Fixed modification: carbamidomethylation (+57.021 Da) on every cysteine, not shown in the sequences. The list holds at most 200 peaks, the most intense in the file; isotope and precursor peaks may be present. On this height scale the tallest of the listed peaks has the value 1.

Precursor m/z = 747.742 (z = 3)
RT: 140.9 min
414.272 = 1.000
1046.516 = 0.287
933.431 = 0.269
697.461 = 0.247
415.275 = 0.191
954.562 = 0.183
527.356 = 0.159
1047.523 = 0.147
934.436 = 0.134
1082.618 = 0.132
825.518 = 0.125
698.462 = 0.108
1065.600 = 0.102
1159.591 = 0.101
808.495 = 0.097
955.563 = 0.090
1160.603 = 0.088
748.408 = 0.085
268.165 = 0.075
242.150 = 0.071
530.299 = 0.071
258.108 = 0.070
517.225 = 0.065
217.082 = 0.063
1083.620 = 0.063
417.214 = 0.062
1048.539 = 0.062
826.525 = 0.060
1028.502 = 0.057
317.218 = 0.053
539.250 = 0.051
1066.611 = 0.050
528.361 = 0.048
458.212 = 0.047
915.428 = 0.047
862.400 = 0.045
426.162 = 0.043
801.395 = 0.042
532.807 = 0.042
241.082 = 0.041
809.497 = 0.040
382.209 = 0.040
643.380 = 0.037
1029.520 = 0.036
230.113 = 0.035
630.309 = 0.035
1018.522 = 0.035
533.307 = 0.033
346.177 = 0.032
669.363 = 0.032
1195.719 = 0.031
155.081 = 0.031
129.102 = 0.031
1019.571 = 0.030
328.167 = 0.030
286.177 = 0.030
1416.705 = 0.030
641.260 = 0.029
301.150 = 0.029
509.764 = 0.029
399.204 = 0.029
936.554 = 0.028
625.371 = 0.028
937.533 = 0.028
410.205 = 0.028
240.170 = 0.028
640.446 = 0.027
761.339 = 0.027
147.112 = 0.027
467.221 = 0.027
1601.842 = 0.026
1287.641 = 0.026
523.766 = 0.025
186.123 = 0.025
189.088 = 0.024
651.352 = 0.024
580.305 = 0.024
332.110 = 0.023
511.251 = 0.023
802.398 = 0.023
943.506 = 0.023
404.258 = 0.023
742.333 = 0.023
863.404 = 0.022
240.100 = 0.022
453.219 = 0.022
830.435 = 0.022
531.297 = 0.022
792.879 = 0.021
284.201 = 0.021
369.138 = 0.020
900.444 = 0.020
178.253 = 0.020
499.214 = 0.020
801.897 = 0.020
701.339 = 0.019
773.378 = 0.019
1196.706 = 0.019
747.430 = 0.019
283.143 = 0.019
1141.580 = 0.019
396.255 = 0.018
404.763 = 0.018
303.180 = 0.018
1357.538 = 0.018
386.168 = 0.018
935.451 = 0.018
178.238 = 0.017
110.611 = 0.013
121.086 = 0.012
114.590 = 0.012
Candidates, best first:
1) TDDGKPFTALLQEQGIIPGIK (confident, 99%)
PTMs: none
Formula: C101H165N25O32
Monoisotopic mass: 2240.2052 Da
Backbone bonds with an ion: 16 of 20
Protein match: Fructose-bisphosphate aldolase 1 (aldo-1, P54216)
Location: 88-108
Residues the ladder does not order: T1-D2, G4-K5, P6-F7, G19-I20
Labelled peaks:
- 129.10: y1-H2O
- 147.11: y1
- 155.08: int. PG
- 186.12: int. GK
- 189.09: a2
- 217.08: b2
- 230.11: int. QE-CO
- 240.10: int. QE-H2O
- 242.15: int. LQ
- 258.11: int. QE
- 268.17: int. IPG
- 286.18: int. TAL
- 301.15: int. DGK
- 317.22: y3
- 328.17: int. PFT-H2O
- 332.11: b3
- 346.18: int. PFT
- 386.17: int. QEQ
- 414.27: y4
- 415.28: y4 M+1
- 417.21: int. PFTA
- 458.21: b9-H2O 2+
- 467.22: b9 2+
- 499.21: b5-H2O
- 517.23: b5
- 523.77: b10 2+
- 527.36: y5
- 528.36: y5 M+1
- 530.30: int. PFTAL
- 531.30: int. PFTAL M+1
- 532.81: y10-H2O 2+
- 533.31: y10-H2O 2+ M+1
- 580.31: b11 2+
- 640.45: y6
- 643.38: int. PFTALL
- 697.46: y7
- 698.46: y7 M+1
- 761.34: b7
- 792.88: b15-NH3 2+
- 801.40: b15 2+
- 801.90: b15 2+ M+1
- 802.40: b15 2+ M+2
- 808.50: y8-NH3
- 809.50: y8-NH3 M+1
- 825.52: y8
- 826.53: y8 M+1
- 862.40: b8
- 863.40: b8 M+1
- 915.43: b9-H2O
- 933.43: b9
- 934.44: b9 M+1
- 936.55: y9-H2O
- 937.53: y9-NH3
- 954.56: y9
- 955.56: y9 M+1
- 1018.52: a10
- 1028.50: b10-H2O
- 1046.52: b10
- 1047.52: b10 M+1
- 1065.60: y10-NH3
- 1066.61: y10-NH3 M+1
- 1082.62: y10
- 1083.62: y10 M+1
- 1141.58: b11-H2O
- 1159.59: b11
- 1160.60: b11 M+1
- 1195.72: y11
- 1287.64: b12
- 1416.71: b13

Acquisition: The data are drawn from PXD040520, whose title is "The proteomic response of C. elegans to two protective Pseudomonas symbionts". The sample originates from Caenorhabditis elegans. About 1,500 worms per replicate were lysed with SDS/guanidinium buffer, sonicated with glass beads, reduced, alkylated and digested by SP3. Label-free DDA HCD nanoLC-MS/MS used a 2 h gradient on a 50 cm C18 column with an Orbitrap Fusion Lumos. Proteolysis: trypsin. Spectra were acquired by HCD fragmentation; the instrument was Orbitrap Fusion Lumos.